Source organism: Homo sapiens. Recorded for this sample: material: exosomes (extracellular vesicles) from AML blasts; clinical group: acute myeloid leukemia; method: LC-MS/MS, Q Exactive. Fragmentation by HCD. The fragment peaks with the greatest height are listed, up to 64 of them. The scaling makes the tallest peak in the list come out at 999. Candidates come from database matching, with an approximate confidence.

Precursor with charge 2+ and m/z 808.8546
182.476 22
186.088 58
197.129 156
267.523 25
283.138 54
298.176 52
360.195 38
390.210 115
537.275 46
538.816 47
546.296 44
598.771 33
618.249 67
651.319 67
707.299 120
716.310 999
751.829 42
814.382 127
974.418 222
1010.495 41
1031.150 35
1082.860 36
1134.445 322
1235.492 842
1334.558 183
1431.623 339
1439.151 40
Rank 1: NAPVTC(+57.02)C(+57.02)YNFTNR
Confidence: high, 99%
Error: +4.6 ppm
Share of listed intensity explained: 91%
Bonds covered: 10 of 12
Protein match: C-C motif chemokine 2 (CCL2, P13500)
Protein's organism: Homo sapiens
Precursor neutral mass: 1615.695 Da
Stretches of unproven order: T11-R13
Labelled peaks:
182.476 22 unknown
186.088 58 b2
197.129 156 internal PV
267.523 25 unknown
283.138 54 b3
298.176 52 internal PVT
360.195 38 unknown
390.210 115 y3
537.275 46 y4
538.816 47 unknown
546.296 44 unknown
598.771 33 unknown
618.249 67 y9(2+)
651.319 67 y5
707.299 120 y11-18(2+)
716.310 999 y11(2+)
751.829 42 y12(2+)
814.382 127 y6
974.418 222 y7
1010.495 41 unknown
1031.150 35 unknown
1082.860 36 unknown
1134.445 322 y8
1235.492 842 y9
1334.558 183 y10
1431.623 339 y11
1439.151 40 unknown